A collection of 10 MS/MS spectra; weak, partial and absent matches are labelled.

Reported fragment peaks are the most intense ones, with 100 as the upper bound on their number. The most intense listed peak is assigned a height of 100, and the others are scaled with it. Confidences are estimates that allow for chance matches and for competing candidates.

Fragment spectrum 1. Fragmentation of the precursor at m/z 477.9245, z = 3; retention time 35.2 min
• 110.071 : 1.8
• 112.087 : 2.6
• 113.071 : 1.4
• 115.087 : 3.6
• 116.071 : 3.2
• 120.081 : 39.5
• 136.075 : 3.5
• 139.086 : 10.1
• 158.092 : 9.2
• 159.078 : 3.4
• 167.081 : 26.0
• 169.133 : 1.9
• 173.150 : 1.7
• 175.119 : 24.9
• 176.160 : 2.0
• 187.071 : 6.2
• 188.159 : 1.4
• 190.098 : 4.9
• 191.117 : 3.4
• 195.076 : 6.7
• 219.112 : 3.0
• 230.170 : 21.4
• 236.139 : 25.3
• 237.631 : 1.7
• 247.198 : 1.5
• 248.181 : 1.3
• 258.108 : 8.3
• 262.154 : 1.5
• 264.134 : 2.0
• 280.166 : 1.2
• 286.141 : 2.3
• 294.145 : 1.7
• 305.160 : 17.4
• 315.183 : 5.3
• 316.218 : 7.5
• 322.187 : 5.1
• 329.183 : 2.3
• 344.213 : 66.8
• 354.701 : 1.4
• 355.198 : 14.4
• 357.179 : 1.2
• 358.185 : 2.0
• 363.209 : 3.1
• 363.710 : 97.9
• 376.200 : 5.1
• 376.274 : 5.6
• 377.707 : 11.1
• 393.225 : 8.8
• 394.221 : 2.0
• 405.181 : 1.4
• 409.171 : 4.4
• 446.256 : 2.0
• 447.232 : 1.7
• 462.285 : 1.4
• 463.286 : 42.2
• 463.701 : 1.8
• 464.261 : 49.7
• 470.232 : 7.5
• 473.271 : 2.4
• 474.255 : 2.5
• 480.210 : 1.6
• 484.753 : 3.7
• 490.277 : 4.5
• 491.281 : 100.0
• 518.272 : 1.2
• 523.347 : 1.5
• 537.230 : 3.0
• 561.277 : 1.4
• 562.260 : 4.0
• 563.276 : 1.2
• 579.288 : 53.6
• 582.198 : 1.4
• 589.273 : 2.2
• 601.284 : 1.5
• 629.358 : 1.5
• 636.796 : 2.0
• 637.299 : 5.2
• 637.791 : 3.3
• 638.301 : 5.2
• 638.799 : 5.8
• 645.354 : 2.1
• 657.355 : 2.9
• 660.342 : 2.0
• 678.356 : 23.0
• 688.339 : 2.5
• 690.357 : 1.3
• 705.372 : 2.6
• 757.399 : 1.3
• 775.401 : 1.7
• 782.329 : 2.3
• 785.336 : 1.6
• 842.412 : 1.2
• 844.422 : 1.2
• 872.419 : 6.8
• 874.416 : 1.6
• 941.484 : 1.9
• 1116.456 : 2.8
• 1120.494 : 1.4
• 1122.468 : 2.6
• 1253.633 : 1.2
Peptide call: [+229.1629]-NFPS[-18.0106]PVDAAFR
Match confidence: fairly confident
Modifications: a TMT 6/10/11-plex tag on the N-terminus and dehydration on S4
Formula: C64[13C]4H99N16[15N]O17
Error: +0.5 ppm
Explained intensity: 65%
Backbone bonds with an ion: 10 of 10
Peak identities:
y(1): 175.12
y(2): 322.19
y(3): 393.23
y(4): 464.26
y(5): 579.29
y(6): 678.36
y(8): 844.42
y(9): 941.48
b(1): 344.21
b(2): 491.28
b(4): 657.36
y(1)-NH3: 158.09
y(2)-NH3: 305.16
y(3)-NH3: 376.20
y(4)-NH3: 447.23
y(5)-H2O: 561.28
y(5)-NH3: 562.26
y(6)-H2O: 660.34
y(7)-H2O: 757.40
b(2)-H2O: 473.27
b(2)-NH3: 474.26
a(1): 316.22
a(2): 463.29
a(4): 629.36
int. PS[-18.0106]-CO: 139.09
int. DA-CO: 159.08
int. PS[-18.0106]: 167.08
int. DA: 187.07
int. AF-CO: 191.12
int. AF: 219.11
int. DAA: 258.11
int. PS[-18.0106]P: 264.13
int. VDA: 286.14
int. VDAA: 357.18
imm(R-NH3): 112.09
imm(F): 120.08
whole tag: 230.17

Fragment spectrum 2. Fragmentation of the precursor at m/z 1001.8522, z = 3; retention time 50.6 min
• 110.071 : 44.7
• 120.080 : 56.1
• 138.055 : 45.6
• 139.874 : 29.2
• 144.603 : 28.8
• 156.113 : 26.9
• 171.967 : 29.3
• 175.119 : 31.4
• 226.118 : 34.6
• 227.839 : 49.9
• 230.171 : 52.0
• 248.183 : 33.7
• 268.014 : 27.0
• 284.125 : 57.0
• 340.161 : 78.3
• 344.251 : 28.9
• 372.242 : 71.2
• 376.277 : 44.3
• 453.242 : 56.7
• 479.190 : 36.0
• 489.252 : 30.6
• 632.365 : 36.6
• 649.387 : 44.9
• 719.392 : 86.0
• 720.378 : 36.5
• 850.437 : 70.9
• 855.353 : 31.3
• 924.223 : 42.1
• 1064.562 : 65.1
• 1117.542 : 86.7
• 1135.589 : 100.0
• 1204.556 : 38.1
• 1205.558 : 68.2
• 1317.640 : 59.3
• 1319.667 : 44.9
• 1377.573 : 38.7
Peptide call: [+229.1629]-AAPYW[+31.9898]ITAPQNLVLSPGEDGTLIC[+57.0215]R
Match confidence: tentative
Peak identities:
y(1): 175.12
y(6): 719.39
y(10): 1117.54
y(11): 1204.56
y(12): 1317.64
b(2): 372.24
b(4): 632.37
b(5): 850.44
b(7): 1064.56
b(8): 1135.59
a(2): 344.25
int. PGE: 284.13
int. PQN: 340.16
int. PQNL: 453.24
int. PYW[+31.9898]: 479.19
whole tag: 230.17

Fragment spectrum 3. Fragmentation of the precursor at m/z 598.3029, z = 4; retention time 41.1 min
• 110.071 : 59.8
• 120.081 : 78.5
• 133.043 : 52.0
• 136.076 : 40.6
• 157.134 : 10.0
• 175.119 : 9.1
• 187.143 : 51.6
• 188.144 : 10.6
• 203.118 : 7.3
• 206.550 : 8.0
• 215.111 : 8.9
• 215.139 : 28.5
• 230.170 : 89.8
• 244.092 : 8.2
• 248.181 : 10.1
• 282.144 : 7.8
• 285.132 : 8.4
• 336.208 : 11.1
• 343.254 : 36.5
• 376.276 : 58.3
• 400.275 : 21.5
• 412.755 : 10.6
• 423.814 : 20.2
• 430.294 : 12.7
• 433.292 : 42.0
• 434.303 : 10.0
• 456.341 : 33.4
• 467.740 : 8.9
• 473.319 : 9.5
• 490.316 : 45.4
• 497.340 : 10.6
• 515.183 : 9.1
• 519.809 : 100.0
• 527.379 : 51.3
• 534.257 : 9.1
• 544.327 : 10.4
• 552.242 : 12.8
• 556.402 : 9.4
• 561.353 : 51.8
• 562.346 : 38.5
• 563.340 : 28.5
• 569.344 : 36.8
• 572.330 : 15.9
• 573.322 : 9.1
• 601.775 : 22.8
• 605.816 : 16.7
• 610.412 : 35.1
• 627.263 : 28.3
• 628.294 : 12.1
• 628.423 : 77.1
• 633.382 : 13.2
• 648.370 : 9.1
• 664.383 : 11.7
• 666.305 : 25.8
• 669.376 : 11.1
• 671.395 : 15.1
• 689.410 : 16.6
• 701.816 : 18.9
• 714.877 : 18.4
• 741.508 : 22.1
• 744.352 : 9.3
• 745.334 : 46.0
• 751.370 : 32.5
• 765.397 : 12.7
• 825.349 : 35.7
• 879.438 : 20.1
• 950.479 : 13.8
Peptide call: not identified

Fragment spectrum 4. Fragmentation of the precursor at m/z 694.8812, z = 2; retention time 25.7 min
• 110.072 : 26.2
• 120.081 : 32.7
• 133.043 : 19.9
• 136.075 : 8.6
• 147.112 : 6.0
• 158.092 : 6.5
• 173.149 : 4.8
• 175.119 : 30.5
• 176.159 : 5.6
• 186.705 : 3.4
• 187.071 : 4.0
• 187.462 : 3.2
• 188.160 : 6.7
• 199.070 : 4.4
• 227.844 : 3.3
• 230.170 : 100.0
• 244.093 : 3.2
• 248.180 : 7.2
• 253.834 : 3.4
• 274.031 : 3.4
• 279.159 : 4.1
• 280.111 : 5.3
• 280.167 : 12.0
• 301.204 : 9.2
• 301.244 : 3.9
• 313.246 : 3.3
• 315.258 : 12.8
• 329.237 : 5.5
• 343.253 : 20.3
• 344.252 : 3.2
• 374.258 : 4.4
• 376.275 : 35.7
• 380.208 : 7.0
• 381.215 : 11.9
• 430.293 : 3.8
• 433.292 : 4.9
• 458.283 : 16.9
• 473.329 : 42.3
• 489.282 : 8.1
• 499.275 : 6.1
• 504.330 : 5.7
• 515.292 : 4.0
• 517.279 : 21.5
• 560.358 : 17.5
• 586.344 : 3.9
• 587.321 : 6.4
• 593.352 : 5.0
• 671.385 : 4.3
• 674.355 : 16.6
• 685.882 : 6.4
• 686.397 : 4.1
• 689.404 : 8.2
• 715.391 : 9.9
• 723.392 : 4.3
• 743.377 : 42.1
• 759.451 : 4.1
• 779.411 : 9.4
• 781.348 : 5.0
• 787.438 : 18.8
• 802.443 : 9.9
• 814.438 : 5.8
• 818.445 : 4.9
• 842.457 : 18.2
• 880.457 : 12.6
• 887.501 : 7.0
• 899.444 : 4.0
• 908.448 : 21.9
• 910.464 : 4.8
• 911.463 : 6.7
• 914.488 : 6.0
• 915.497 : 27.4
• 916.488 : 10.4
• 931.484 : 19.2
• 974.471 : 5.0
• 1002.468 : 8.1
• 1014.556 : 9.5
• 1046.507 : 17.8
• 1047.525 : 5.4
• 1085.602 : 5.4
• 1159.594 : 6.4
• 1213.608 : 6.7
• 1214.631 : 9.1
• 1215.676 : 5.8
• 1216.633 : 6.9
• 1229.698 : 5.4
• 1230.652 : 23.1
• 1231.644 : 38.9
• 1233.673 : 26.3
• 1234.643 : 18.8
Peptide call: [+229.1629]-LDESLQVAER
Match confidence: confident
Modifications: a TMT 6/10/11-plex tag on the N-terminus
Formula: C56[13C]4H102N15[15N]O21
Error: -2.3 ppm
Explained intensity: 32%
Backbone bonds with an ion: 9 of 9
Peak identities:
y(1): 175.12
y(7): 802.44
y(8): 931.48
y(9): 1046.51
b(1): 343.25
b(2): 458.28
b(3): 587.32
b(4): 674.36
b(5): 787.44
b(6): 915.50
b(7): 1014.56
b(8): 1085.60
b(9): 1214.63
y(1)-NH3: 158.09
a(1): 315.26
a(6): 887.50
p-H2O(2+): 685.88
whole tag: 230.17

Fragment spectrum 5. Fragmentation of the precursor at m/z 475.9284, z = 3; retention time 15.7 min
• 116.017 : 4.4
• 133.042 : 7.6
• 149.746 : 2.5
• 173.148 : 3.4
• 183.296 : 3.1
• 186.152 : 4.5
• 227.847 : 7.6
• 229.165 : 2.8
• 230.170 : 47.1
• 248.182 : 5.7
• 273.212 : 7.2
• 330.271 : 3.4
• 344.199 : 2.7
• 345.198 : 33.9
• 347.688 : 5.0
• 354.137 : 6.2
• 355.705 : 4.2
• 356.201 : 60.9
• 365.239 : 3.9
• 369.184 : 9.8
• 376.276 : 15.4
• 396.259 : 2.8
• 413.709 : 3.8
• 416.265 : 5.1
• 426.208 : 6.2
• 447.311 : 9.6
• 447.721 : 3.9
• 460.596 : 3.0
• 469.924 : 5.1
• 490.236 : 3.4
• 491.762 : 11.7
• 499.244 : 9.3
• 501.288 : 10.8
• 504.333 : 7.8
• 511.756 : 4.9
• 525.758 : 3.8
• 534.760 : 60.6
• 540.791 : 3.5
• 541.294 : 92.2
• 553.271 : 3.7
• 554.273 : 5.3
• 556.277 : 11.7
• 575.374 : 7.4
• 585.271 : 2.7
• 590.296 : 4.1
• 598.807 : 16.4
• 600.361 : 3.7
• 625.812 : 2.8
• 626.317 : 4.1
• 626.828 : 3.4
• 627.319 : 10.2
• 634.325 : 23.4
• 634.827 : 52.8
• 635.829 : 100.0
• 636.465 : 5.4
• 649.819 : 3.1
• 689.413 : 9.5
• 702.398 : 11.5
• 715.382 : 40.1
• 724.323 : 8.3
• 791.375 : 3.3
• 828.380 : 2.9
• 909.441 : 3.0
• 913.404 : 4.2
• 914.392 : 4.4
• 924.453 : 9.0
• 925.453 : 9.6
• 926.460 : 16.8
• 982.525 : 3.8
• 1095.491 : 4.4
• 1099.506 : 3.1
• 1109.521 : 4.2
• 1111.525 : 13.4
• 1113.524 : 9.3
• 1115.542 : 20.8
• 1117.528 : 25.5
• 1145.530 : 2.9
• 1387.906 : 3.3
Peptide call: [+229.1629]-DVGVDNAGAK[+229.1629], carrying a sodium ion in place of a proton (+21.982 Da) at an undetermined site
Match confidence: fairly confident
Peak identities:
y(1): 376.28
y(2): 447.31
y(3): 504.33
y(4): 575.37
y(5): 689.41
y(6)(2+): 413.71
y(8): 982.53
y(8)(2+): 491.76
y(9)(2+): 541.29
b(1): 345.20
b(3): 501.29
b(4): 600.36
a(2): 416.27
p-H2O(3+): 469.92
whole tag: 230.17

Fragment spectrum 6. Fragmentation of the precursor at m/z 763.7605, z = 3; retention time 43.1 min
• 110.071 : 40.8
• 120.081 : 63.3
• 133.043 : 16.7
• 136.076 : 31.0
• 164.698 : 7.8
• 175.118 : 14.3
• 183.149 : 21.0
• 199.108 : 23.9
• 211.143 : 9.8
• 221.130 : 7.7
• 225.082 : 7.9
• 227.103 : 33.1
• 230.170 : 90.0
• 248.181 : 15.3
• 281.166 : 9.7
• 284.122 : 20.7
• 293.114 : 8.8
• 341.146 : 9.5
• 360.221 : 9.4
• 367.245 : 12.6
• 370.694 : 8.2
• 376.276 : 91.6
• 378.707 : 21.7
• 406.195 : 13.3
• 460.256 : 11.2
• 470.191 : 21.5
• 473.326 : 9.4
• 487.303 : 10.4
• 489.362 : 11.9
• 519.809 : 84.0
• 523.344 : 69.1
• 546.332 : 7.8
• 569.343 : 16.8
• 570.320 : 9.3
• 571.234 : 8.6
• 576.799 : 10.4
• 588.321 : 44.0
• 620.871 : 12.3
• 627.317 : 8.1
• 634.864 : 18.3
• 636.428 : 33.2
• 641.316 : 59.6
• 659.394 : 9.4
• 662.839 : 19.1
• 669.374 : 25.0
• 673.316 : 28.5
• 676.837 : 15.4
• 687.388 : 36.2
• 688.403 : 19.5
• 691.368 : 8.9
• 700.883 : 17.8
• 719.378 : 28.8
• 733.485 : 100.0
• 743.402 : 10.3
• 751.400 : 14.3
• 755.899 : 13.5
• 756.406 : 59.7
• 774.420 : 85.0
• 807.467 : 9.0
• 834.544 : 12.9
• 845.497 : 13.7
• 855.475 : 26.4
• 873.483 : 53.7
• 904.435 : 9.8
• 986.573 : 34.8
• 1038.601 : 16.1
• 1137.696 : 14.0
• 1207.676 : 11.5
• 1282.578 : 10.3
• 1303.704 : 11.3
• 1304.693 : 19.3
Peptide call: [+229.1629]-Q[+0.9840]TQVSVLPEGGETPLFK[+229.1629]
Match confidence: fairly confident
Modifications: a TMT 6/10/11-plex tag on the N-terminus, deamidation on Q1 and a TMT 6/10/11-plex tag on K17
Formula: C98[13C]8H171N21[15N]2O32
Error: -3.2 ppm
Explained intensity: 58%
Backbone bonds with an ion: 10 of 16
Peak identities:
y(1): 376.28
y(2): 523.34
y(3): 636.43
y(4): 733.49
y(4)(2+): 367.25
y(10): 1303.70
b(2): 460.26
b(3): 588.32
b(4): 687.39
b(5): 774.42
b(6): 873.48
b(7): 986.57
b(4)-H2O: 669.37
b(5)-H2O: 756.41
b(6)-H2O: 855.48
a(4): 659.39
a(6): 845.50
int. LP-CO: 183.15
int. TP: 199.11
int. LP: 211.14
int. PE: 227.10
int. PEG: 284.12
int. PEGG: 341.15
int. PEGGE: 470.19
int. PEGGET: 571.23
imm(F): 120.08
whole tag: 230.17

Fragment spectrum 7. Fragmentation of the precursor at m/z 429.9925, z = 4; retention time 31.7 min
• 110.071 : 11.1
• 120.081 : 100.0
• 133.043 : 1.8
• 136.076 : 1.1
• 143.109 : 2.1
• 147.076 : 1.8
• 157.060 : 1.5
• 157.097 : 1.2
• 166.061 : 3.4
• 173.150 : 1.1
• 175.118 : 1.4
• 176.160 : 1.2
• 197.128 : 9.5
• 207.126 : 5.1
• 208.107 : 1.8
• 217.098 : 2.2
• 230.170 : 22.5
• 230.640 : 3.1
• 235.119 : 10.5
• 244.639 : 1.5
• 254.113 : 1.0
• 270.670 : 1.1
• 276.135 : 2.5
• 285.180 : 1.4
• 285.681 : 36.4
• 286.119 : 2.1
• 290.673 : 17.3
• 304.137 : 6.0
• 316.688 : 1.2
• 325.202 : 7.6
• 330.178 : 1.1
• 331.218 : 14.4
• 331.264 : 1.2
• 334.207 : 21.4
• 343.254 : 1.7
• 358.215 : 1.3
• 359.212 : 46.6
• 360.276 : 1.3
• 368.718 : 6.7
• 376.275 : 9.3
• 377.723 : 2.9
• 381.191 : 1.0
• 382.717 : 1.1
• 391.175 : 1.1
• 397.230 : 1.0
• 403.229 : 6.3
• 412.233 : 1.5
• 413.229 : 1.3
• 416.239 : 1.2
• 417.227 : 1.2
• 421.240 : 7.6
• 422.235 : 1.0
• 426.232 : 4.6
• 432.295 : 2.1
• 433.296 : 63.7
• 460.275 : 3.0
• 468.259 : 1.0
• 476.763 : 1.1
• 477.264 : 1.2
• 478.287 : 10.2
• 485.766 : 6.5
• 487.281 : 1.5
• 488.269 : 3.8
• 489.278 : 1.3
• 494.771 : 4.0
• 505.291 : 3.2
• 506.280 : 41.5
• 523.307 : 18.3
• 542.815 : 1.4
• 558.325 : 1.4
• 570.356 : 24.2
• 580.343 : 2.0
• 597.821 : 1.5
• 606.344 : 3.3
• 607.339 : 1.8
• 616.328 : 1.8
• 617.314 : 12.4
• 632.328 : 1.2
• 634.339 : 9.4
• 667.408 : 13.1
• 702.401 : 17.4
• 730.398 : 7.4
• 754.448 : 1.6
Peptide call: not identified

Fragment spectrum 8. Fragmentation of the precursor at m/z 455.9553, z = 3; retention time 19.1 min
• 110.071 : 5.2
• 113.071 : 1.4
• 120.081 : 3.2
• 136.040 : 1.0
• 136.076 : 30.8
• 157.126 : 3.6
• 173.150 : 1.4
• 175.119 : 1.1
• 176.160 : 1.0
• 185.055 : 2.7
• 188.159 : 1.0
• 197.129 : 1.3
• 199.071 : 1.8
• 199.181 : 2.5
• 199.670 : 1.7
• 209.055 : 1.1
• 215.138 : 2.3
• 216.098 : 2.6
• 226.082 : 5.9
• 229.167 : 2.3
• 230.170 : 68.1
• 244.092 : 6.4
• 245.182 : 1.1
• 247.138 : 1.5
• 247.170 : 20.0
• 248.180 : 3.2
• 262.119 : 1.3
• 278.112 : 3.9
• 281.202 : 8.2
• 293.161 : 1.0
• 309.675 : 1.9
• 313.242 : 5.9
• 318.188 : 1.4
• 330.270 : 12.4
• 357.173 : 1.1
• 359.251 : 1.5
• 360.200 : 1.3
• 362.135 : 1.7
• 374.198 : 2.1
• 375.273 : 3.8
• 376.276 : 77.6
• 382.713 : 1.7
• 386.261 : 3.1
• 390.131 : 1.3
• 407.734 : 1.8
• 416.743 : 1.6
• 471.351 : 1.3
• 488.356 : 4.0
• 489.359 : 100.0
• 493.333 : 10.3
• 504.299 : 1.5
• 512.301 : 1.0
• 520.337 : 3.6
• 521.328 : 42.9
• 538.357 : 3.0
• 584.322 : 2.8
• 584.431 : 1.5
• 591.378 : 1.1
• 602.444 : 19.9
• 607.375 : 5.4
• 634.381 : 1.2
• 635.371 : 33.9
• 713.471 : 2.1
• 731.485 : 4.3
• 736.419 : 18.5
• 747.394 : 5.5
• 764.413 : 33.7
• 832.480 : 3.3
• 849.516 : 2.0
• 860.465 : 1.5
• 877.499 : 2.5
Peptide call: K[+229.1629]YNELLK[+229.1629]
Match confidence: leaning
Other possibilities: [+229.1629]-KYNELLK[+229.1629] [doubtful]
Peak identities (first sequence):
y(1): 376.28
y(2): 489.36
y(2)(2+): 245.18
y(3): 602.44
y(4): 731.49
b(2): 521.33
b(3): 635.37
b(3)(2+): 318.19
b(4): 764.41
b(4)(2+): 382.71
b(5): 877.50
y(1)-NH3: 359.25
y(2)-H2O: 471.35
y(3)-H2O: 584.43
y(4)-H2O: 713.47
b(2)-NH3: 504.30
b(3)-NH3(2+): 309.68
b(4)-NH3: 747.39
b(4)-NH3(2+): 374.20
b(5)-NH3: 860.47
a(1): 330.27
a(2): 493.33
a(3): 607.38
a(4): 736.42
int. NE-CO: 216.10
int. NE-H2O: 226.08
int. NE: 244.09
int. YN: 278.11
imm(Y): 136.08
whole tag: 230.17

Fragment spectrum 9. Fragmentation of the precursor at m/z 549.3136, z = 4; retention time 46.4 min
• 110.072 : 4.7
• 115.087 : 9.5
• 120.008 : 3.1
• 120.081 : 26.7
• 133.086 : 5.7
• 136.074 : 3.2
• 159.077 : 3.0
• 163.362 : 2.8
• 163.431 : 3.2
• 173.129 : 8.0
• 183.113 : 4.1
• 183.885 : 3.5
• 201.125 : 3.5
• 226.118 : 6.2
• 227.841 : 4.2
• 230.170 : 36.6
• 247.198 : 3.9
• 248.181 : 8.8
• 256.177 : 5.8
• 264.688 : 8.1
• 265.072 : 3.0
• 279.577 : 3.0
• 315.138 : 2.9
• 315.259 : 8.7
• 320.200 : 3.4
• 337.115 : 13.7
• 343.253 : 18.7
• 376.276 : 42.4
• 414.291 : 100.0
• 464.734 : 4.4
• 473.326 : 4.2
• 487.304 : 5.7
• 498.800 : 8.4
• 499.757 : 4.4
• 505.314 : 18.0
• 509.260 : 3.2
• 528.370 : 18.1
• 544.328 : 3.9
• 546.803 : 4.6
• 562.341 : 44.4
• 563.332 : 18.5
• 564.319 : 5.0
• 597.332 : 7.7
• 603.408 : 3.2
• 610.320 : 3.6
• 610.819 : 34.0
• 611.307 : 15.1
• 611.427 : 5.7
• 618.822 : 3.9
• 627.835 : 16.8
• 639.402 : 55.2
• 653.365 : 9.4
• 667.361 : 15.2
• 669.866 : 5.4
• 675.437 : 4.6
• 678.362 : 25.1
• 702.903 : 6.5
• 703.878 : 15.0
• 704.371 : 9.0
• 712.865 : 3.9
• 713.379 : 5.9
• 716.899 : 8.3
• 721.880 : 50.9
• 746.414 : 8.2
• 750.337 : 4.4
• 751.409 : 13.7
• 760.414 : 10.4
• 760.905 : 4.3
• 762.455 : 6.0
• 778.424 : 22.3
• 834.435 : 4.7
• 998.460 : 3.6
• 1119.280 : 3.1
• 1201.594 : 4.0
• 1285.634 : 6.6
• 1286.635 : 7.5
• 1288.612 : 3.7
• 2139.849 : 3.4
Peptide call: [+229.1629]-IAPQLSTEELVSLGEK[+229.1629] with a sodium ion in place of a proton (+21.982 Da) (unlocalised)
Match confidence: fairly confident
Peak identities:
y(1): 376.28
y(2): 505.31
y(3): 562.34
y(5): 762.46
y(9)(2+): 627.84
y(10)(2+): 678.36
y(11)(2+): 721.88
y(12)(2+): 778.42
b(1): 343.25
b(2): 414.29
b(4): 639.40
y(2)-H2O: 487.30
y(3)-H2O: 544.33
y(11)-H2O(2+): 712.87
a(1): 315.26
int. LS-CO: 173.13
int. LS-H2O: 183.11
int. LS: 201.13
int. PQ: 226.12
whole tag: 230.17

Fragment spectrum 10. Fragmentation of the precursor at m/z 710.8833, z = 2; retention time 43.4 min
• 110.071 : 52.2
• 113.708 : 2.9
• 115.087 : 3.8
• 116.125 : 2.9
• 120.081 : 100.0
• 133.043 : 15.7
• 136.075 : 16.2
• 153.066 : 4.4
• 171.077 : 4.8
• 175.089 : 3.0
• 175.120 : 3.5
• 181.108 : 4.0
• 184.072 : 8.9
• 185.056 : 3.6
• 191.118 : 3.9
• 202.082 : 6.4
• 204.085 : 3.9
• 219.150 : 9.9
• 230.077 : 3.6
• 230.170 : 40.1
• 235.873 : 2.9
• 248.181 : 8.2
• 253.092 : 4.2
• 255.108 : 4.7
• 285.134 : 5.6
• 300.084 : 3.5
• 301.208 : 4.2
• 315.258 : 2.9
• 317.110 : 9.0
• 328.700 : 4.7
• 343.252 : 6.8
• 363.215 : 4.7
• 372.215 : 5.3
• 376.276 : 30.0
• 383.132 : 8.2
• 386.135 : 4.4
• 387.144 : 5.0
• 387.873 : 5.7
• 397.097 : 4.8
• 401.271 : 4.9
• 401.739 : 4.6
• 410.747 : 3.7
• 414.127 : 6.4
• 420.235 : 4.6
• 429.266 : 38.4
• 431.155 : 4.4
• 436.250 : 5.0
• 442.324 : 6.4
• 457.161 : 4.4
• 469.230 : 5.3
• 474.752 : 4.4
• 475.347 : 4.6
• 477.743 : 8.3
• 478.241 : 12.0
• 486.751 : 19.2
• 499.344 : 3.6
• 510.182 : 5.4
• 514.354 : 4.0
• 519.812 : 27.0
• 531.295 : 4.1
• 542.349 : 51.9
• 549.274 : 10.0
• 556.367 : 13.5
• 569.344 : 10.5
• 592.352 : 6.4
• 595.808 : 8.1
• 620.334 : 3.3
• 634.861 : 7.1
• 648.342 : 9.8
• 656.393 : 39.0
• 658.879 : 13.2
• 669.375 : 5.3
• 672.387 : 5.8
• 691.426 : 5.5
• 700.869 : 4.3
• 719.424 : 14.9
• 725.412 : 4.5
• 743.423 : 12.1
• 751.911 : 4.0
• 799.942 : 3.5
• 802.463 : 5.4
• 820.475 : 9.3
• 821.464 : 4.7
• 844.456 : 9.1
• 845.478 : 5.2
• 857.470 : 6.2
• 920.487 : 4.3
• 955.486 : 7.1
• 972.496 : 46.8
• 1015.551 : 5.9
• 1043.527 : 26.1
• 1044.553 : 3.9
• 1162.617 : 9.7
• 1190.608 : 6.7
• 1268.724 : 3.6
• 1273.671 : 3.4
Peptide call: [+229.1629]-AGALNSNDAFVL
Match confidence: confident
Modifications: a TMT 6/10/11-plex tag on the N-terminus
Formula: C60[13C]4H102N15[15N]O20
Error: -2.8 ppm
Explained intensity: 40%
Backbone bonds with an ion: 9 of 11
Peak identities:
b(1): 301.21
b(3): 429.27
b(4): 542.35
b(5): 656.39
b(6): 743.42
b(7): 857.47
b(8): 972.50
b(9): 1043.53
b(10): 1190.61
b(6)-H2O: 725.41
a(3): 401.27
a(4): 514.35
int. SND: 317.11
int. NSND: 431.16
imm(F): 120.08
whole tag: 230.17

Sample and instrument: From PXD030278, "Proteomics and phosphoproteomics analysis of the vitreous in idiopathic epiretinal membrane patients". This sample is of Homo sapiens origin. Sample conditions: material: vitreous humor. The peptides result from digestion with trypsin. Mass spectrometer: Orbitrap Exploris 480. Fragmentation method: HCD.